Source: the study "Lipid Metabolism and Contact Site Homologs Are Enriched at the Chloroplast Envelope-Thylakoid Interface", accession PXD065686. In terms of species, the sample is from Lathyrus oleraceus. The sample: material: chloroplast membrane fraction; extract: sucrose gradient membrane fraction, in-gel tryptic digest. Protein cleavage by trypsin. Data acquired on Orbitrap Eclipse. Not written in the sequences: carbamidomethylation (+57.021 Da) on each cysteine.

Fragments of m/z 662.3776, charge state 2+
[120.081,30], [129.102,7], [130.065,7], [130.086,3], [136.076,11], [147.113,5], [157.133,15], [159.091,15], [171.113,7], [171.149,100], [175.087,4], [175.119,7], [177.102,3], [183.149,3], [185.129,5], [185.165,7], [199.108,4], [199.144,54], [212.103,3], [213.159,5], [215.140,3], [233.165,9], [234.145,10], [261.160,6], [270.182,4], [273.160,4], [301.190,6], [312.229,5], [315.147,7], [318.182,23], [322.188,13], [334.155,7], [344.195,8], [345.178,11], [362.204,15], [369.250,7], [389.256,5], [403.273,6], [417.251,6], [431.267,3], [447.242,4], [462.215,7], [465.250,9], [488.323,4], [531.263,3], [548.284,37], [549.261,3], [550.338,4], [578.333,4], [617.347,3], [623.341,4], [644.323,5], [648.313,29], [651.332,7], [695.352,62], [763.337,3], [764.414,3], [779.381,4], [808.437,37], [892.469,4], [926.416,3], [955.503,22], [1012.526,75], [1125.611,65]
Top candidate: VVLGFIFWQSK
Match probability: 99%
Elemental formula: C67H98N14O14
Share of listed intensity explained: 79%
Bond coverage: 9 of 10
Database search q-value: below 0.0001
From protein: AB hydrolase-1 domain-containing protein (KIW84_042865, A0A9D5AN98)
Neutral mass: 1322.741 Da
Ions assigned: 120.081 immonium F; 129.102 y1-H2O; 130.086 y1-NH3; 147.113 y1; 159.091 immonium W; 171.113 int(LG); 171.149 a2; 185.165 int(VL-CO); 199.144 b2; 213.159 int(VL); 233.165 int(FI-CO); 234.145 y2; 261.160 int(FI); 270.182 int(VLG); 312.229 b3; 315.147 int(WQ); 318.182 int(LGF); 334.155 int(FW); 344.195 y3-H2O; 345.178 y3-NH3; 362.204 y3; 369.250 b4; 417.251 int(VLGF); 431.267 int(LGFI); 447.242 int(IFW); 462.215 int(FWQ); 465.250 int(GFIF); 548.284 y4; 695.352 y5; 808.437 y6; 955.503 y7; 1012.526 y8; 1125.611 y9